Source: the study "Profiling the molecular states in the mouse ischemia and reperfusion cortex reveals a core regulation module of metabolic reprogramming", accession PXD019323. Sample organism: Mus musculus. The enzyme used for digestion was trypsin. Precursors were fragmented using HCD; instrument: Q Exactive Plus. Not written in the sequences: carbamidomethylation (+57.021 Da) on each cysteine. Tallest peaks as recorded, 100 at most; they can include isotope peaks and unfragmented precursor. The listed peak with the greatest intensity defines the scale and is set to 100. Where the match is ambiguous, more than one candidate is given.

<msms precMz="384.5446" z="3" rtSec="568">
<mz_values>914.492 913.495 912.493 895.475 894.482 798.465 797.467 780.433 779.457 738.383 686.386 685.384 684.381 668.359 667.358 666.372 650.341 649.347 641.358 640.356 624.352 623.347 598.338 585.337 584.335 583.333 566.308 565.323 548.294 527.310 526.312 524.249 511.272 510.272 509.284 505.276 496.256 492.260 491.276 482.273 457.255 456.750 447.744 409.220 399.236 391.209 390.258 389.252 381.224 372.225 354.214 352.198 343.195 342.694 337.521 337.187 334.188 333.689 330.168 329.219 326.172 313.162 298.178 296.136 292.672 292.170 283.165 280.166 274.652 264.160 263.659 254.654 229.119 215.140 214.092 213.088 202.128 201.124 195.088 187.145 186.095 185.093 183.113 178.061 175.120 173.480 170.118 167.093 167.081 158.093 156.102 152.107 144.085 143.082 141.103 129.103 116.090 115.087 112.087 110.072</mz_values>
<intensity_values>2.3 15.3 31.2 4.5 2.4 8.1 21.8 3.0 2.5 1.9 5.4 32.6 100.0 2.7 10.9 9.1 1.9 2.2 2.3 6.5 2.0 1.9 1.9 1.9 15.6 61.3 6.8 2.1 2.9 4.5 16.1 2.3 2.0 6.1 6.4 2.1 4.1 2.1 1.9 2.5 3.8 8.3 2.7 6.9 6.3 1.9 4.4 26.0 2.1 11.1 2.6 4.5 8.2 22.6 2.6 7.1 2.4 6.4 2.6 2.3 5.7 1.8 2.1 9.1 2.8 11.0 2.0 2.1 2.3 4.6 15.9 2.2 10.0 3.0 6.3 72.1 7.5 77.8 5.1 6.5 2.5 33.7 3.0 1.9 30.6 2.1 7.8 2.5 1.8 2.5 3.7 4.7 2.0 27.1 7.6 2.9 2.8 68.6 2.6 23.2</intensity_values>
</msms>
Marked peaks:
110.07  imm. H
112.09  imm. R-NH3
115.09  a2
116.09  a2 M+1
143.08  b2
144.09  b2 M+1
158.09  y1-NH3
167.09  int. GH-CO
175.12  y1
185.09  int. PD-CO
186.10  int. PD-CO M+1
187.15  int. IT-CO
195.09  int. GH
201.12  int. DI-CO
202.13  int. DI-CO M+1
213.09  int. PD
214.09  int. PD M+1
215.14  int. IT
229.12  int. DI
263.66  y3++
264.16  y3++ M+1
292.17  y4++
292.67  y4++ M+1
296.14  int. TGH
326.17  int. PDI
330.17  int. DIT
333.69  y5-H2O++
334.19  y5-H2O++ M+1
337.19  y8+++
337.52  y8+++ M+1
342.69  y5++
343.20  y5++ M+1
352.20  int. HK[hydroxyisobutyryl]
372.23  y2-NH3
389.25  y2
390.26  y2 M+1
399.24  y6++
409.22  int. GHK[hydroxyisobutyryl]
447.74  y7-H2O++
456.75  y7++
457.26  y7++ M+1
505.28  y8++
509.28  y3-NH3
510.27  int. TGHK[hydroxyisobutyryl]
511.27  int. TGHK[hydroxyisobutyryl] M+1
526.31  y3
527.31  y3 M+1
565.32  y4-H2O
566.31  y4-NH3
583.33  y4
584.34  y4 M+1
585.34  y4 M+2
666.37  y5-H2O
667.36  y5-NH3
668.36  y5-NH3 M+1
684.38  y5
685.38  y5 M+1
686.39  y5 M+2
779.46  y6-H2O
780.43  y6-NH3
797.47  y6
798.47  y6 M+1
894.48  y7-H2O
912.49  y7
913.50  y7 M+1
914.49  y7 M+2
Best match: AAPDITGHK[hydroxyisobutyryl]R
Estimated confidence: 0.90
PTMs: hydroxyisobutyrylation on K9; Elemental formula: C49H82N16O16; Theoretical neutral mass: 1150.6095 Da; Explained intensity: 91%; Backbone bonds with an ion: 8 of 9; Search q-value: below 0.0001; From protein: Neuroplastin (Nptn, P97300); Position in protein: 235-244; Protein's organism: Mus musculus; Measured neutral mass: 1150.612 Da; Residues whose order the peaks leave open: none